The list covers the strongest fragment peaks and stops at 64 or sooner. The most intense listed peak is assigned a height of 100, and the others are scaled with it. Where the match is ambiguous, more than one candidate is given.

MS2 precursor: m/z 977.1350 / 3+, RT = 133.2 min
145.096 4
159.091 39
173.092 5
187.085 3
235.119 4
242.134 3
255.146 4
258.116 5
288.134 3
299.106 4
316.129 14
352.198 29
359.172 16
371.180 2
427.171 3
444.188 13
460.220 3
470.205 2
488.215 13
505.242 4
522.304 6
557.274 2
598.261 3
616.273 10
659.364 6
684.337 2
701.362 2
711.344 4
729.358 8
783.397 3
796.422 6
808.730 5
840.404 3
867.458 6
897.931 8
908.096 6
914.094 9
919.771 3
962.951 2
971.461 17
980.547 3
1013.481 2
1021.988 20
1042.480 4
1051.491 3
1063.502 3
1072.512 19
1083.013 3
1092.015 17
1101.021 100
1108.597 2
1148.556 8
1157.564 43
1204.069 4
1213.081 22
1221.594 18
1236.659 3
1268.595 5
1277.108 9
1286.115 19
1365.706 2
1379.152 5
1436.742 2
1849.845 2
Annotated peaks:
m/z 255.146: y2
m/z 352.198: y3
m/z 522.304: y5
m/z 659.364: y6
m/z 796.422: y7
m/z 867.458: y8
m/z 980.547: y9
m/z 1108.597: y10
m/z 1236.659: y11
m/z 1365.706: y12
m/z 1436.742: y13
m/z 783.397: y14^2
m/z 897.931: y16^2
m/z 971.461: y17^2
m/z 1021.988: y18^2
m/z 1072.512: y19^2
m/z 1101.021: y20^2
m/z 1157.564: y21^2
m/z 1221.594: y22^2
m/z 1286.115: y23^2
m/z 1379.152: y24^2
m/z 919.771: y24^3
m/z 173.092: b2
m/z 359.172: b3
m/z 488.215: b4
m/z 616.273: b5
m/z 729.358: b6
m/z 962.951: y17-NH3^2
m/z 1013.481: y18-NH3^2
m/z 1063.502: y19-H2O^2
m/z 1092.015: y20-H2O^2
m/z 1148.556: y21-H2O^2
m/z 1213.081: y22-NH3^2
m/z 1277.108: y23-H2O^2
m/z 470.205: b4-H2O
m/z 598.261: b5-H2O
m/z 711.344: b6-H2O
m/z 145.096: a2
m/z 460.220: a4
m/z 701.362: a6
m/z 235.119: PH internal
m/z 288.134: WE-CO internal
m/z 316.129: WE internal
m/z 444.188: WEQ internal
m/z 557.274: WEQL internal
m/z 159.091: Imm-W
Rank 1: TAWEQLGTTFNDEAQ[+0.9840]QQLAHHGLPHV (0.95)
Modified residues: deamidation on Q15; Formula: C129H189N37O42; Theoretical neutral mass: 2928.3791 Da; Error: +1.4 ppm; Share of listed intensity explained: 89%; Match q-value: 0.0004; Protein: GLOBIN domain-containing protein (HPBE_LOCUS8958, A0A183FNA3); Residues: 151-176; Taxon: Heligmosomoides polygyrus; Residues whose order the peaks leave open: T1-A2, N11-D12, G22-L23, H25-V26

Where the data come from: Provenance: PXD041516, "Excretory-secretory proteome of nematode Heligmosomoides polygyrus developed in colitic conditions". In terms of species, the sample is from Heligmosomoides polygyrus bakeri. Conditions of this sample: material: excretory-secretory products; time: L4 stage (6 days post infection). Protease for the digest: trypsin. The data come from LTQ Orbitrap Elite.